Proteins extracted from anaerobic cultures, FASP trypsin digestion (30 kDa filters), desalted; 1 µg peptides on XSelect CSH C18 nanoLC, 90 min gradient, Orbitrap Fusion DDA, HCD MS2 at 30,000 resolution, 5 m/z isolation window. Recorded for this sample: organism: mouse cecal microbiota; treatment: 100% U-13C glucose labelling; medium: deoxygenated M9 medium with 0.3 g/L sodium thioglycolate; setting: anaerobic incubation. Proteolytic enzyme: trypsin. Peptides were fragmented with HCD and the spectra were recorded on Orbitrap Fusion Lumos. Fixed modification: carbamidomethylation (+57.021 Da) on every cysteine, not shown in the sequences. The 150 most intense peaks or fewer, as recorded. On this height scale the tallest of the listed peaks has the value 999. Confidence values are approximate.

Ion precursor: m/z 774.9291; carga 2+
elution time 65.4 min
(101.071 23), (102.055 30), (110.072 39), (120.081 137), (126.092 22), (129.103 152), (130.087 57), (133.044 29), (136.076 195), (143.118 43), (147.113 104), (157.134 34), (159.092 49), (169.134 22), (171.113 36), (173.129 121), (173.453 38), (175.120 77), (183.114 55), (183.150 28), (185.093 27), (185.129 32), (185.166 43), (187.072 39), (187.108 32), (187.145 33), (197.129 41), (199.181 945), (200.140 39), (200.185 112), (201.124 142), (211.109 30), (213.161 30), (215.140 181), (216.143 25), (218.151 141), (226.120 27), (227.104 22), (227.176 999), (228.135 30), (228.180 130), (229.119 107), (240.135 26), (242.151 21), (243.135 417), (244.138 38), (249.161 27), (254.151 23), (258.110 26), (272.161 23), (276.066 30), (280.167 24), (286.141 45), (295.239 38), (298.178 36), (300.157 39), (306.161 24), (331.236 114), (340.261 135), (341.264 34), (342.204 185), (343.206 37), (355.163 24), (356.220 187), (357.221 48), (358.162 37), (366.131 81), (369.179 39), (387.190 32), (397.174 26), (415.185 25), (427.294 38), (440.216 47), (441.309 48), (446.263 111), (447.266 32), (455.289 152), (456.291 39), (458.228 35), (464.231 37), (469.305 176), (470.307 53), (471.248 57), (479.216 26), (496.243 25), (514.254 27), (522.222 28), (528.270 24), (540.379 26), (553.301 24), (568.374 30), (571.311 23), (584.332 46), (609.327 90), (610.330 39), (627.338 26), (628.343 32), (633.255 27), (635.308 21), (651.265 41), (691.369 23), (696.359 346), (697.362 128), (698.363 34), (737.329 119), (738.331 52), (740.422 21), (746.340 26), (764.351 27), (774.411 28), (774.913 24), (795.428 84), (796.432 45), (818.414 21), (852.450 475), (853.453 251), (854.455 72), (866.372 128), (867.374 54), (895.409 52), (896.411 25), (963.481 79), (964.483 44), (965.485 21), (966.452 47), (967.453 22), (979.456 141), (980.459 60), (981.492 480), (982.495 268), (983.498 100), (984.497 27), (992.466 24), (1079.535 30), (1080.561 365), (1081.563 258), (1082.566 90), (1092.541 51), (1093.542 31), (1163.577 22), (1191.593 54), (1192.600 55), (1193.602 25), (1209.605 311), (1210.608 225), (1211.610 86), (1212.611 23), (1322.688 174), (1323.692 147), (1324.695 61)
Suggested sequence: ILIEVEGVSYDIAK
Assignment confidence: tentative, 50%
Could also be: IIIEVEGVSYDIAK (tentative, 50%)
Observed mass: 1547.844 Da
Fragment annotation (top candidate):
147.113: y1+
218.151: y2+
331.236: y3+
446.263: y4+
609.327: y5+
696.359: y6+
795.428: y7+
852.450: y8+
981.492: y9+
1080.561: y10+
1209.605: y11+
1322.688: y12+
227.176: b2+
340.261: b3+
469.305: b4+
568.374: b5+
129.103: y1-H2O+
130.087: y1-NH3+
200.140: y2-H2O+
201.124: y2-NH3+
963.481: y9-H2O+
1191.593: y11-H2O+
199.181: a2+
441.309: a4+
540.379: a5+
157.134: internal-IA-CO
185.129: internal-IA
187.072: internal-EG
187.108: internal-VS
211.109: internal-EV-H2O
215.140: internal-IE-CO
229.119: internal-EV
243.135: internal-IE
286.141: internal-VEG
300.157: internal-DIA
342.204: internal-IEV
356.220: internal-LIE
358.162: internal-EVE
366.131: internal-SYD
415.185: internal-EVEG
455.289: internal-LIEV
471.248: internal-IEVE
479.216: internal-SYDI
102.055: imm(E)
136.076: imm(Y)
200.185: a2+ isotope
216.143: internal-IE-CO isotope
228.180: b2+ isotope
244.138: internal-IE isotope
341.264: b3+ isotope
343.206: internal-IEV isotope
357.221: internal-LIE isotope
447.266: y4+ isotope
456.291: internal-LIEV isotope
470.307: b4+ isotope
610.330: y5+ isotope
697.362: y6+ isotope
698.363: y6+ 2nd isotope
796.432: y7+ isotope
853.453: y8+ isotope
854.455: y8+ 2nd isotope
964.483: y9-H2O+ isotope
965.485: y9-H2O+ 2nd isotope
982.495: y9+ isotope
983.498: y9+ 2nd isotope
984.497: y9+ 3rd isotope
1081.563: y10+ isotope
1082.566: y10+ 2nd isotope
1192.600: y11-H2O+ isotope
1193.602: y11-H2O+ 2nd isotope
1210.608: y11+ isotope
1211.610: y11+ 2nd isotope
1212.611: y11+ 3rd isotope
1323.692: y12+ isotope
1324.695: y12+ 2nd isotope
Probably co-isolated: SLADALLEGTDMSAR/2 at m/z 775.38, with y1+ 175.120, b3+ 272.161, b4+ 387.190, b5+ 458.228, y4+ 464.231, b6+ 571.311, y7+ 737.329, y8+ 866.372, y9+ 979.456, y10+ 1092.541, y11+ 1163.577